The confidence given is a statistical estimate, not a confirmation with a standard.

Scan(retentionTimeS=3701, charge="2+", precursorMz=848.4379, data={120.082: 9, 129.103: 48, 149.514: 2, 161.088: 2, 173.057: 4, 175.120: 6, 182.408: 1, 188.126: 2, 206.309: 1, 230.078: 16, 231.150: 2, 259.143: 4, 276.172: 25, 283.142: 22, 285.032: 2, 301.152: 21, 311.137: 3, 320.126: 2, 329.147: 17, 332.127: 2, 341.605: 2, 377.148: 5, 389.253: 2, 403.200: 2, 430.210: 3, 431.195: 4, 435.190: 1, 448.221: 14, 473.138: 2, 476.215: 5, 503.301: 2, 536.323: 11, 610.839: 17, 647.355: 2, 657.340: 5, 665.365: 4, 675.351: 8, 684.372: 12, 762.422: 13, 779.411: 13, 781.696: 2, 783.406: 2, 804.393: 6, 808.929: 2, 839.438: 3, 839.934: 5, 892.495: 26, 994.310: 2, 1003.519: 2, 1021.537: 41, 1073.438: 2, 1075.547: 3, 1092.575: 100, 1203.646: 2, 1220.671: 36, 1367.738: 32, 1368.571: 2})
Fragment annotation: y1 (175.12) | y2 (276.17) | y3 (389.25) | y4 (536.32) | y5 (665.37) | y6 (779.41) | y7 (892.50) | y8 (1021.54) | y9 (1092.58) | y10 (1220.67) | y10++ (610.84) | y11 (1367.74) | y11++ (684.37) | y13++ (762.42) | b2 (173.06) | b3 (230.08) | b4 (329.15) | b5 (476.22) | b7 (675.35) | b8 (804.39) | y2-NH3 (259.14) | y5-H2O (647.36) | y8-H2O (1003.52) | y9-NH3 (1075.55) | y10-NH3 (1203.65) | b4-H2O (311.14) | b7-H2O (657.34) | a4 (301.15) | a5 (448.22) | precursor-H2O++ (839.44) | precursor-NH3++ (839.93) | imm. F (120.08)
First choice: GDGVFKAELNEFLTR
Probability: 99%
PTMs: none
Elemental formula: C76H118N20O24
Mass error: -0.9 ppm
Backbone bonds with an ion: 13 of 14
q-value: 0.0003
Peptide ends: one end was not made by the enzyme

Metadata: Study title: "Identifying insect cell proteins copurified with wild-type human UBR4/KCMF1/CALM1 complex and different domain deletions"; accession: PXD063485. organism=Trichoplusia ni. The sample: strain: High Five cells; material: purified recombinant human UBR4/KCMF1/CALM1 complex with copurified insect proteins; extract: HisTrap affinity and size-exclusion purification. Protein cleavage by trypsin. How were the spectra acquired? On Orbitrap Exploris 480, using HCD.